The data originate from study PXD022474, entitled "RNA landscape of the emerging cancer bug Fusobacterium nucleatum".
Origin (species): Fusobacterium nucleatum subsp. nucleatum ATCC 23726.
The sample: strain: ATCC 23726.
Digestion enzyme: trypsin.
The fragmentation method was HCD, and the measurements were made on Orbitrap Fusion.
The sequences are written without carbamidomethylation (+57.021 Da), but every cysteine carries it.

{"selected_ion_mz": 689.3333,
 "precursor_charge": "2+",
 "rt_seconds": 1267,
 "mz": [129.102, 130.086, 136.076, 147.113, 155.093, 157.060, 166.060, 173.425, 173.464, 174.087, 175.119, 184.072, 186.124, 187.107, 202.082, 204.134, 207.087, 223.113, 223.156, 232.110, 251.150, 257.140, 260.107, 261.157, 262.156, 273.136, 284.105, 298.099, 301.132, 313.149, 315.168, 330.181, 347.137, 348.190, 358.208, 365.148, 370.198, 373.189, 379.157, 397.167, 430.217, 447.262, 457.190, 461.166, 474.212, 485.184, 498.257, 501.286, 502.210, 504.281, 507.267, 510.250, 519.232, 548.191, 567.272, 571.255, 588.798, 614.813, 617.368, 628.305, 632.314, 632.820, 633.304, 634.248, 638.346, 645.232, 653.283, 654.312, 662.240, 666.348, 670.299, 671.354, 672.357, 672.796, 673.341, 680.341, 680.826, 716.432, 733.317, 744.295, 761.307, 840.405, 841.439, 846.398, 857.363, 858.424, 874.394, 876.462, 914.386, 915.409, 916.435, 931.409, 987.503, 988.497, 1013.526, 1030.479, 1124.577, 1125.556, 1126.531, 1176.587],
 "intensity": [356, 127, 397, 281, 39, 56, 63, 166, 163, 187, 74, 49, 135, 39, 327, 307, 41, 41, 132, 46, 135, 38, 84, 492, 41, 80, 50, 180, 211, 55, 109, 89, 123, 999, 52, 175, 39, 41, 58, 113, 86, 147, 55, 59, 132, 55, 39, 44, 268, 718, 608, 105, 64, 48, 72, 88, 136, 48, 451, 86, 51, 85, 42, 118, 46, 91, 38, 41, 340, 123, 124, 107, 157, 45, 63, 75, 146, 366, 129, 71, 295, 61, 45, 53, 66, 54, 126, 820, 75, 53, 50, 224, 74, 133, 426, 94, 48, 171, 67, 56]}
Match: NSYHCVIGVSGGK
Confidence: 99%
Precursor error: +1.0 ppm
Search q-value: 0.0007
Annotation:
* 129.102 = y1-H2O
* 130.086 = y1-NH3
* 136.076 = imm. Y
* 147.113 = y1
* 174.087 = a2
* 184.072 = b2-H2O
* 186.124 = y2-H2O
* 187.107 = y2-NH3
* 202.082 = b2
* 204.134 = y2
* 232.110 = int(CV-CO)
* 260.107 = int(CV)
* 261.157 = y3
* 273.136 = int(YH-CO)
* 298.099 = int(HC)
* 301.132 = int(YH)
* 330.181 = y4-H2O
* 347.137 = b3-H2O
* 348.190 = y4
* 365.148 = b3
* 373.189 = int(CVI)
* 397.167 = int(HCV)
* 430.217 = y9-NH3^2+
* 447.262 = y5
* 474.212 = a4
* 485.184 = b4-NH3
* 498.257 = y10-H2O^2+
* 502.210 = b4
* 504.281 = y6
* 507.267 = y10^2+
* 510.250 = int(HCVI)
* 548.191 = int(SYHC)
* 588.798 = y11^2+
* 617.368 = y7
* 632.314 = y12^2+
* 634.248 = a5
* 662.240 = b5
* 680.341 = precursor-H2O^2+
* 680.826 = precursor-NH3^2+
* 716.432 = y8
* 733.317 = a6
* 761.307 = b6
* 846.398 = a7
* 857.363 = b7-NH3
* 874.394 = b7
* 876.462 = y9
* 914.386 = b8-NH3
* 931.409 = b8
* 1013.526 = y10
* 1030.479 = b9
* 1176.587 = y11